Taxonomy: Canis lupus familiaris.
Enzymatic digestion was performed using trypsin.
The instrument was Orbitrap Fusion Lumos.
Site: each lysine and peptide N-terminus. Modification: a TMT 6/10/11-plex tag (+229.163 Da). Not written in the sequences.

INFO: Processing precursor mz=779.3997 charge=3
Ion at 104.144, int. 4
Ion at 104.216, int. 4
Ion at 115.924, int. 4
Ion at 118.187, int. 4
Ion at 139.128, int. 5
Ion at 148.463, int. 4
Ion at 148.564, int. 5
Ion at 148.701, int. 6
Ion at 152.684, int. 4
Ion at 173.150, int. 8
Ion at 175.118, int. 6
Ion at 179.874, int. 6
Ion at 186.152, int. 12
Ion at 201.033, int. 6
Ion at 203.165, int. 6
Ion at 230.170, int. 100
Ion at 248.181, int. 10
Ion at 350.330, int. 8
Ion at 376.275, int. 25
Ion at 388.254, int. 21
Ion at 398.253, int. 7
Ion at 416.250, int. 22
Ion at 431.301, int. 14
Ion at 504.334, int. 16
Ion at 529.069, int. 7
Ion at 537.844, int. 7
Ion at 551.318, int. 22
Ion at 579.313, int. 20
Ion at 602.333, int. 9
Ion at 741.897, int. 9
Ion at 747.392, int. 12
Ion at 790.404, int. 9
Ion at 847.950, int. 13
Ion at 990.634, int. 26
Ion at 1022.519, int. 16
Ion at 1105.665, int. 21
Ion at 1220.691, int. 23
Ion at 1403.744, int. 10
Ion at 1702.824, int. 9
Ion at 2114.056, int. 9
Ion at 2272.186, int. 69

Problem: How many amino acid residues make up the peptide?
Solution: Length: 12 residues.

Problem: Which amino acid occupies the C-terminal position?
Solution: Lysine, i.e. K.

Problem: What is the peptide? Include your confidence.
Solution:
1. WYM(ox)QFDDDEKQK (confidence 99%)

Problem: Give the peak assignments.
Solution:
whole tag: 230.170
y1: 376.275
a1: 388.254
b1: 416.250
y3²⁺: 431.301
y2: 504.334
a2: 551.318
b2: 579.313
y6-NH3²⁺: 602.333
y8²⁺: 741.897
b4-CH4SO: 790.404
y4: 990.634
y5: 1105.665
y6: 1220.691